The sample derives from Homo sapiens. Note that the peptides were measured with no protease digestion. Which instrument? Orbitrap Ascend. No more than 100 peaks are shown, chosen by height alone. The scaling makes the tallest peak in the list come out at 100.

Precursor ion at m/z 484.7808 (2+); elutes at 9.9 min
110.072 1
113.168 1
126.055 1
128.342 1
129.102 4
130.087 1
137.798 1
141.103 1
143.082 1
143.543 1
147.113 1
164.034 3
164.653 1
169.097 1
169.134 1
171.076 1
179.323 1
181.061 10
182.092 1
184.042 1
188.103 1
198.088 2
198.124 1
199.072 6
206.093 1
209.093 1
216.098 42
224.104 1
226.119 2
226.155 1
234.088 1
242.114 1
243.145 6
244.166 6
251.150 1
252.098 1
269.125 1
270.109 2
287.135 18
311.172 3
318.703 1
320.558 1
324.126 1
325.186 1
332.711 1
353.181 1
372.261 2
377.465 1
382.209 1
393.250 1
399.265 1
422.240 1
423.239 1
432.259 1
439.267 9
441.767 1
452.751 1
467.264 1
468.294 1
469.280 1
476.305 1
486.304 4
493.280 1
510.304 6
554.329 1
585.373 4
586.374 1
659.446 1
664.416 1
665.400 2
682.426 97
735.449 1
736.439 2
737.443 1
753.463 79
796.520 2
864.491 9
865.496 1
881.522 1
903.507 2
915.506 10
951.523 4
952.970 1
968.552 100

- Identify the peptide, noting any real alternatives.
  SQAPVNKPK
Match confidence: 0.99

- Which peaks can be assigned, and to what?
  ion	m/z
p	968.552
y6	682.426
y7	753.463
b2	216.098
b3	287.135
internal PVNK	439.267
y8-NH3	864.491
b2-NH3	199.072
internal NK	243.145
y2	244.166
y5	585.373
y1-H2O	129.102
internal PVN	311.172
y3	372.261
y7-NH3	736.439
y6-NH3	665.400
b2-H2O	198.088
b3-NH3	270.109
a2	188.103
y2-H2O	226.155
y8	881.522
internal APVN	382.209
b3-H2O	269.125
y1-NH3	130.087
internal AP	169.097
y4-NH3	469.280
y4-H2O	468.294
y1	147.113
internal AP-CO	141.103
y8-NH3 iso1	865.496
y5 iso1	586.374
y7-NH3 iso1	737.443

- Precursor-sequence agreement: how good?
  Referenced to the computed m/z of 484.7798, the error is +2.0 ppm.

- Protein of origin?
  Bromodomain-containing protein 3 (BRD3, Q15059), residues 481 to 489.

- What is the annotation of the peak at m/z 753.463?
  Assignment for m/z 753.463: y7, i.e. the last 7 residues (APVNKPK), charge 1+.